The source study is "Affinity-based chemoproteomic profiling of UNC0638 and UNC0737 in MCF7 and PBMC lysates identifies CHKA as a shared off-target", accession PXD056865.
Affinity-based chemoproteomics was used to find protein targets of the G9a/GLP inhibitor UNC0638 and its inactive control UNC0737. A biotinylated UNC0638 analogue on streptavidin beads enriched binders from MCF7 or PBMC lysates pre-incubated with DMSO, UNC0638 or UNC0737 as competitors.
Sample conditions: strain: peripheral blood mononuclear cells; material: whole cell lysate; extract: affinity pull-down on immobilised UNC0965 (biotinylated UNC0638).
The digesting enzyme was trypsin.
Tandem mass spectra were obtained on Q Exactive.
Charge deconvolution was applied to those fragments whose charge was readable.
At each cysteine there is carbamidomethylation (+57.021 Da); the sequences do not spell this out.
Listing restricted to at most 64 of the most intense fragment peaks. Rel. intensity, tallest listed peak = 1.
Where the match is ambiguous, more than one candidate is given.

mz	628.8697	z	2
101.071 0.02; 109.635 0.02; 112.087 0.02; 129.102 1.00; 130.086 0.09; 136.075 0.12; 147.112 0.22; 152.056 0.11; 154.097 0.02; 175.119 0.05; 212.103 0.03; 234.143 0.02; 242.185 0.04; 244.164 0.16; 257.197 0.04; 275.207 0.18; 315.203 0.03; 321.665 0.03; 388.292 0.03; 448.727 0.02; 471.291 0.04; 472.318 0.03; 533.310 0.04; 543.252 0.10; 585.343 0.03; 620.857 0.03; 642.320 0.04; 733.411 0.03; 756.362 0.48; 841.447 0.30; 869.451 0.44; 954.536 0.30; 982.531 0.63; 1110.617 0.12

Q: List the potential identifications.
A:
1. REQEVNILKK: almost certain, 99%

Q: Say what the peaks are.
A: 147.112 is y1+ | 275.207 is y2+ | 388.292 is y3+ | 543.252 is b4+ | 642.320 is b5+ | 321.665 is b5++ | 756.362 is b6+ | 869.451 is b7+ | 982.531 is b8+ | 1110.617 is b9+ | 129.102 is y1-H2O+ | 130.086 is y1-NH3+ | 257.197 is y2-H2O+ | 841.447 is a7+ | 954.536 is a8+ | 242.185 is LK internal | 101.071 is imm(Q) | 112.087 is imm(R-NH3)

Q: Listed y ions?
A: y1, y2 and y3.